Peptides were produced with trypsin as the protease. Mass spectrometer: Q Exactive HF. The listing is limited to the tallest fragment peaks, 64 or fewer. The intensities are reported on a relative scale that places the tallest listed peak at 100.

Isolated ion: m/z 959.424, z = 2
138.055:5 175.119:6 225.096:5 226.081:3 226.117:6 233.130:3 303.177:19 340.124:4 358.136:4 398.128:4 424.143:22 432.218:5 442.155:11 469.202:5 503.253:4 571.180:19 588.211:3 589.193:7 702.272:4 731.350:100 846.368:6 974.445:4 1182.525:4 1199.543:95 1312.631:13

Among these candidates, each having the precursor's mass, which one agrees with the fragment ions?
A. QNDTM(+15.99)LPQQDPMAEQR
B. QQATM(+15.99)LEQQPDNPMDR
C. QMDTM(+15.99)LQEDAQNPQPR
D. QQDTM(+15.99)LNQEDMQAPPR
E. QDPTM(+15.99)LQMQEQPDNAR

A, namely QNDTM(+15.99)LPQQDPMAEQR.

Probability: 99%
Fragment assignments:
175.119	y1
225.096	b2-18
226.081	b2-17
226.117	int. PQ
303.177	y2
340.124	b3-18
358.136	b3
432.218	y3
442.155	b4-17
469.202	int. PQQD
503.253	y4
588.211	b5-18
589.193	b5-17
702.272	b6-17
731.350	y6
846.368	y7
974.445	y8
1182.525	y10-17
1199.543	y10
1312.631	y11